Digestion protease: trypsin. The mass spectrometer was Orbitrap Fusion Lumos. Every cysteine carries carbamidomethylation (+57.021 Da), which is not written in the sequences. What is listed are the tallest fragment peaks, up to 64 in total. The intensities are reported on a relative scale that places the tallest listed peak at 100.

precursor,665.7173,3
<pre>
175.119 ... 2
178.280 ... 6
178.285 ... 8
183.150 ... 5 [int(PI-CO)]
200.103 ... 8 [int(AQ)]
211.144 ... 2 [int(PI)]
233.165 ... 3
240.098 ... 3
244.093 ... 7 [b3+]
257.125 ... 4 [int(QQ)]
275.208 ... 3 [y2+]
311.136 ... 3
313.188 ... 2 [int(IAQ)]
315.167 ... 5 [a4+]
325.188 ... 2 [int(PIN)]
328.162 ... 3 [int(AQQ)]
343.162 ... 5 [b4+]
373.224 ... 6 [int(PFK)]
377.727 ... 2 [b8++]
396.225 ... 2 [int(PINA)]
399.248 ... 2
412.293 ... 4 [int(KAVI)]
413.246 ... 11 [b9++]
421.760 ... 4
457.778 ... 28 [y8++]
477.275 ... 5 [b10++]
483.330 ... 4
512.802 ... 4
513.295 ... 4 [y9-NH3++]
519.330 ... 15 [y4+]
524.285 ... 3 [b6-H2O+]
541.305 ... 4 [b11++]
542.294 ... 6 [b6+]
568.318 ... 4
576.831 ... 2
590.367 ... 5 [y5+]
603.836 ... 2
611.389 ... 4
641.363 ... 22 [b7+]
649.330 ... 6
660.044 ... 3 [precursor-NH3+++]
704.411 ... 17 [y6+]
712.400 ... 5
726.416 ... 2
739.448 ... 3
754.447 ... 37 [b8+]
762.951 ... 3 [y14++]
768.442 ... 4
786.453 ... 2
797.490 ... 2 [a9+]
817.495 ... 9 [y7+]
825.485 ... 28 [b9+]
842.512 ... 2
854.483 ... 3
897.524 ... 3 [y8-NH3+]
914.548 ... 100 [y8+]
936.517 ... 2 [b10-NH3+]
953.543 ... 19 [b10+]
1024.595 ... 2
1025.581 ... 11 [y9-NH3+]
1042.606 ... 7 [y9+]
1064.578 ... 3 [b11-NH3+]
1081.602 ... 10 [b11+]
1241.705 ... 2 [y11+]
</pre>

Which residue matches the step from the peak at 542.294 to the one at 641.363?
The observed gap, 99.069, agrees with the residue mass of valine (V), 99.068.

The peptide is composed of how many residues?
Length: 19 residues.

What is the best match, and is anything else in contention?
GADVKAVIAQQPINAPFKK - 99%

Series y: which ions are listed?
y2, y4, y5, y6, y7, y8, y9, y11 and y14.

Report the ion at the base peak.
m/z 914.548, ion y8+, the last 8 residues (PINAPFKK), charge 1+.

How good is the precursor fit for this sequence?
The error is -0.6 ppm, given a calculated m/z of 665.7177.